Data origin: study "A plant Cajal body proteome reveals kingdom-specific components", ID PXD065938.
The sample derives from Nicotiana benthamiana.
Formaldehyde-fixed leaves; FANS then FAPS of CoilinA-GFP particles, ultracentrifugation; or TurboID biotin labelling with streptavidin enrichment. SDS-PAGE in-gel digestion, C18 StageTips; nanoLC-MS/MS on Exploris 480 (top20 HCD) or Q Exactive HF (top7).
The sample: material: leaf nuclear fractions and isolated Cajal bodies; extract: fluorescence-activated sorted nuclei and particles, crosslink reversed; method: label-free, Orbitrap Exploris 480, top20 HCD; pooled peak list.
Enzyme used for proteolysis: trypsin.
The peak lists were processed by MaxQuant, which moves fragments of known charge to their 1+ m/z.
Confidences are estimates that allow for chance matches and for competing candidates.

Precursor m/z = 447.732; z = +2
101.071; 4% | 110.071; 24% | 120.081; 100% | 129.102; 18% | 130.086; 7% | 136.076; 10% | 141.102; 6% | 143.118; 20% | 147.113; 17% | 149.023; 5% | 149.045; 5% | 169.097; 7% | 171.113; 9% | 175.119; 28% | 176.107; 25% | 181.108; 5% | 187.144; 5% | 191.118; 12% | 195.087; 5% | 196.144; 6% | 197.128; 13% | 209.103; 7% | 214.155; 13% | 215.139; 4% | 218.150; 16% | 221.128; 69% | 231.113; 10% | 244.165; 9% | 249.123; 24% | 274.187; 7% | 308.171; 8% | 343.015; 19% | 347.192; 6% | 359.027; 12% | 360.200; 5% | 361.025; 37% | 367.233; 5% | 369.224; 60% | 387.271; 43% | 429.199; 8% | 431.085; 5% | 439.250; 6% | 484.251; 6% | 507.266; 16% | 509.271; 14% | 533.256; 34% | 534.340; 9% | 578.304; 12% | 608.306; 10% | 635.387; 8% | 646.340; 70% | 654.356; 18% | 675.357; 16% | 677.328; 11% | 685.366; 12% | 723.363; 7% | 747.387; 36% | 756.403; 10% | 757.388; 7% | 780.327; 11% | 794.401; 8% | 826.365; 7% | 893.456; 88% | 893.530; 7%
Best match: FTLGEEAK, almost certain
Formula: C40H63N9O14 | Intensity explained: 37% | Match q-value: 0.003 | Order not fixed by the main ion series: G4-E5
Fragment matches: 120.081: imm(F); 646.340: y6; 221.128: a2; 747.387: y7; 533.256: y5; 249.123: b2; 129.102: y1-H2O; 147.113: y1; 218.150: y2; 231.113: b2-H2O; 429.199: internal LGEE; 130.086: y1-NH3; 347.192: y3